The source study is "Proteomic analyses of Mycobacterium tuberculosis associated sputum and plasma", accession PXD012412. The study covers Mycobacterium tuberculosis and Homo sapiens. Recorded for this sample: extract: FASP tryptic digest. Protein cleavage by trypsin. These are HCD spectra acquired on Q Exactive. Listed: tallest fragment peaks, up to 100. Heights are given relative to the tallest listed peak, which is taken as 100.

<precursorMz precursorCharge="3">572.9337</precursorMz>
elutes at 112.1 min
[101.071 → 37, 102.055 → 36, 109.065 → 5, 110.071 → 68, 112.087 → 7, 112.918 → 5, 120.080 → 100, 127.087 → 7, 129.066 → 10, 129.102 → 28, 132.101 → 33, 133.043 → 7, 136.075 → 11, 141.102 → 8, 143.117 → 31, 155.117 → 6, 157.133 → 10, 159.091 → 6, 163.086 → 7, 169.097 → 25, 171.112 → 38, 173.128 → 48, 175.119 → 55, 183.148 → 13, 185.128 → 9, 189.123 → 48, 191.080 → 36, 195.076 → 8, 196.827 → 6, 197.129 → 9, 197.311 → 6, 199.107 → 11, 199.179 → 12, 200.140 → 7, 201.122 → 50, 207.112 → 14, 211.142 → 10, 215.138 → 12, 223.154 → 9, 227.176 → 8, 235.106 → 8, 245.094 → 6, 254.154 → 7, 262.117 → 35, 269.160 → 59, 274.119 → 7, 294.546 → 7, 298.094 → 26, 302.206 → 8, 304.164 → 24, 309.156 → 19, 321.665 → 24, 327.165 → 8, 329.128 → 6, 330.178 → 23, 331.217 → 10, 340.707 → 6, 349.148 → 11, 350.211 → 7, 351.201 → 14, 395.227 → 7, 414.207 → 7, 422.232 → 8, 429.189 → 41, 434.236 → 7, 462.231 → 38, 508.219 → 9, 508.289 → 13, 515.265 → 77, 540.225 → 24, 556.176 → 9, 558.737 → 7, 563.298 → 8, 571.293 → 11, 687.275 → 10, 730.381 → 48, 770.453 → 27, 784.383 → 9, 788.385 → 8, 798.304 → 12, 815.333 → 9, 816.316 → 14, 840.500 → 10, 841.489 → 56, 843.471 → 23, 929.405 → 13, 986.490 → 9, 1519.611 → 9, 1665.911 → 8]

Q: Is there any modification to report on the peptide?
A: Yes: deamidation on Q11 and carbamidomethylation on C12.

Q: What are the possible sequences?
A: LSFNPTQLEEQ[+0.9840]C[+57.0215]HI
ID confidence: 95%

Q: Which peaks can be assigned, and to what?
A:
- 101.071: immonium Q
- 102.055: immonium E
- 110.071: immonium H
- 120.080: immonium F
- 132.101: y1
- 133.043: immonium C(cam)
- 173.128: a2
- 201.122: b2
- 269.160: y2
- 309.156: PTQ-H2O internal
- 327.165: PTQ internal
- 330.178: b3-H2O
- 349.148: SFN internal
- 429.189: y3
- 434.236: a4
- 462.231: b4
- 540.225: y4-H2O
- 556.176: EQ[+0.9840]C[+57.0215]H internal
- 687.275: y5
- 788.385: b7
- 798.304: y6-H2O
- 816.316: y6
- 929.405: y7

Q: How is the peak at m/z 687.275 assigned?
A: At m/z 687.275: y5, corresponding to the last 5 residues (EQCHI), charge 1+.